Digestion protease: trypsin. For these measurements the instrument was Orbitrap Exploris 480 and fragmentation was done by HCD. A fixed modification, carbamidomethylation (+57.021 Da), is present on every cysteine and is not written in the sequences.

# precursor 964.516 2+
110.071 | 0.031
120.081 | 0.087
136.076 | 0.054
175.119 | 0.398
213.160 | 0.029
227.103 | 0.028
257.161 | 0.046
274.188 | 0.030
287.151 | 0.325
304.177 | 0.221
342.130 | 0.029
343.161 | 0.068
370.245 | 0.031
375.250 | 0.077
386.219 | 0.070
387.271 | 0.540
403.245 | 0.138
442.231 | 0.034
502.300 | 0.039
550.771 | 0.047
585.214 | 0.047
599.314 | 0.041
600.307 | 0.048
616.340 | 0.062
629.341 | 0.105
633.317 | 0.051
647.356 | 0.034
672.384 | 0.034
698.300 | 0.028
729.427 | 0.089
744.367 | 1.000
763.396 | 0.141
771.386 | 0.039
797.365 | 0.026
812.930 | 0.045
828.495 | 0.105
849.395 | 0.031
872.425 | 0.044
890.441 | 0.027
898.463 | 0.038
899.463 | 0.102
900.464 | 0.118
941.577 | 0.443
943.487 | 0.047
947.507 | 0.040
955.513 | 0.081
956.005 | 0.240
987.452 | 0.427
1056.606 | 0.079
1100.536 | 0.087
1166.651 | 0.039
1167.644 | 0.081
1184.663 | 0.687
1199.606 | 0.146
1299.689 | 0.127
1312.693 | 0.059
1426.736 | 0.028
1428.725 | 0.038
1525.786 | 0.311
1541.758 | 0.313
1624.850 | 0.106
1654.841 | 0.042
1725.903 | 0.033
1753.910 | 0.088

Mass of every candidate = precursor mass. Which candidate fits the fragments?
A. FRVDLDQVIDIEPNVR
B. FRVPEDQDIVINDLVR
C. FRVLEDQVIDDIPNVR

B, sequence FRVPEDQDIVINDLVR.

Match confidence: 0.99
Fragment ions:
Imm-F 120.081
y1 175.119
internal IV 213.160
internal PE 227.103
y2-NH3 257.161
y2 274.188
b2-NH3 287.151
b2 304.177
internal PED 342.130
internal IND 343.161
y3-NH3 370.245
a3 375.250
b3-NH3 386.219
y3 387.271
b3 403.245
internal VIND 442.231
y4 502.300
b9^2+ 550.771
internal PEDQD 585.214
y5-NH3 599.314
b10^2+ 600.307
y5 616.340
b5 629.341
internal PEDQDI 698.300
y6 729.427
b6 744.367
y13^2+ 763.396
b13^2+ 771.386
y14^2+ 812.930
y7 828.495
b7 872.425
y8 941.577
p-H2O^2+ 955.513
p-NH3^2+ 956.005
b8 987.452
y9 1056.606
b9 1100.536
y10-H2O 1166.651
y10-NH3 1167.644
y10 1184.663
b10 1199.606
y11 1299.689
b11 1312.693
b12 1426.736
y12 1428.725
y13 1525.786
b13 1541.758
y14 1624.850
b14 1654.841
b15 1753.910